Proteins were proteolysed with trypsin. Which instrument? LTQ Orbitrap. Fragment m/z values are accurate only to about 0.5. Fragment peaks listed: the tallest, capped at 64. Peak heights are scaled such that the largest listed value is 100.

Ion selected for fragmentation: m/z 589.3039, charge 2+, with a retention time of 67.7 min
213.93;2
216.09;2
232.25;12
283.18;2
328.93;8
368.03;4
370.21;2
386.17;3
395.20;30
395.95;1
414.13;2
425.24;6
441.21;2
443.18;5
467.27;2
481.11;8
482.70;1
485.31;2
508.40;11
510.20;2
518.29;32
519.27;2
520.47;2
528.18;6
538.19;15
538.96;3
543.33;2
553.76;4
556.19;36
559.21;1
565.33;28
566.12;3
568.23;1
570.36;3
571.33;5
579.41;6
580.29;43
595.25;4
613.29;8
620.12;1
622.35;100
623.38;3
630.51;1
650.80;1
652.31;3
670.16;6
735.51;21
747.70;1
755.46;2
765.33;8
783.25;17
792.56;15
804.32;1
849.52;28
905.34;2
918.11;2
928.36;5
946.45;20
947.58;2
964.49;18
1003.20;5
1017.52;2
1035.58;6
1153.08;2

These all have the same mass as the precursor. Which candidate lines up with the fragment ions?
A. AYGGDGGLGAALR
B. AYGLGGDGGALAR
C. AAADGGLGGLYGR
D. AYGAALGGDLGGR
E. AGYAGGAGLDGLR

The answer is C.

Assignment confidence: firm
Annotation: 232.25 -> y2; 328.93 -> b4; 386.17 -> b5; 395.20 -> y3; 443.18 -> b6; 508.40 -> y4; 518.29 -> y11²⁺; 538.19 -> b7-H2O; 553.76 -> y12²⁺; 556.19 -> b7; 565.33 -> y5; 580.29 -> parent-H2O²⁺; 595.25 -> b8-H2O; 613.29 -> b8; 622.35 -> y6; 623.38 -> y6+i; 652.31 -> b9-H2O; 670.16 -> b9; 735.51 -> y7; 755.46 -> a10; 765.33 -> b10-H2O; 783.25 -> b10; 792.56 -> y8; 849.52 -> y9; 928.36 -> b11-H2O; 946.45 -> b11; 964.49 -> y10; 1017.52 -> y11-H2O; 1035.58 -> y11